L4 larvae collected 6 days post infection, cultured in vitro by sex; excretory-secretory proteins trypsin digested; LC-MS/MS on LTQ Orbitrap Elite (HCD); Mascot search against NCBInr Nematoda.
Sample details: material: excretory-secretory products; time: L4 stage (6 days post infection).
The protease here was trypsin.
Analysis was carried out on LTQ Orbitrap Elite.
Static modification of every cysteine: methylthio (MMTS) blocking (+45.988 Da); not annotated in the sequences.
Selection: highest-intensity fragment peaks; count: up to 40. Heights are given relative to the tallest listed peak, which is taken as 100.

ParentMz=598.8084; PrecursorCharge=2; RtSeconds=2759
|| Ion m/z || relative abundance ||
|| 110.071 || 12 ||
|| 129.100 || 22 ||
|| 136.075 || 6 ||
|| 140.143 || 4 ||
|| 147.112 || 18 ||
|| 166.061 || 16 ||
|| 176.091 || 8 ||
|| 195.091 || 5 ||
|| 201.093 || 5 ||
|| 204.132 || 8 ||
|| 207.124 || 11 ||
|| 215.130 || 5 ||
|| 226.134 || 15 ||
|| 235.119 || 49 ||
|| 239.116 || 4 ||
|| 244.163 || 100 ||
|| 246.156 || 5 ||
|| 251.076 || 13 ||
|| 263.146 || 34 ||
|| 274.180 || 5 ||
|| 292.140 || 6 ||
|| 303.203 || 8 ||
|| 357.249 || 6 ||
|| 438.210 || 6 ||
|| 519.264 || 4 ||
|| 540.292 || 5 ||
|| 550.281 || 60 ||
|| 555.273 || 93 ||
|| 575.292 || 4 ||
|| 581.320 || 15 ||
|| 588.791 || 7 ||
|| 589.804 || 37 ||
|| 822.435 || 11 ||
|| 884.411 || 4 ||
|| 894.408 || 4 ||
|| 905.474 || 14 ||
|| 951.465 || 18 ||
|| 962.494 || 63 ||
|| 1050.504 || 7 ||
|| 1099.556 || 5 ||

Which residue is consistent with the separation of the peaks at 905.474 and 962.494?
Difference 57.020, in line with glycine (G) (residue mass 57.021).

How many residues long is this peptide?
Number of residues: 11.

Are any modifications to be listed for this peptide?
None to report.

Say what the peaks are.
962.494 is y9, 550.281 is y10++, 235.119 is b2, 589.804 is parent-H2O++, 147.112 is y1, 905.474 is y8, 110.071 is imm H, 207.124 is a2, 303.203 is y3, 1050.504 is b10, 292.140 is b3, 136.075 is imm Y, 1099.556 is y10, 894.408 is b8

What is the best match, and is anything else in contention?
PHGPNVYEGVK (0.99)

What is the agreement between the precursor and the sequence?
Theory gives m/z 598.8066; the error is then +3.1 ppm.

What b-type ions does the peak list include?
b2, b3, b8 and b10.

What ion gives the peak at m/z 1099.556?
Ion y10 is the peak at m/z 1099.556: the last 10 residues (HGPNVYEGVK), charge 1+.

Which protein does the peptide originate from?
legumain (A0A8L8JU57), residues 99 to 109; number of other genes with the same peptide: 1.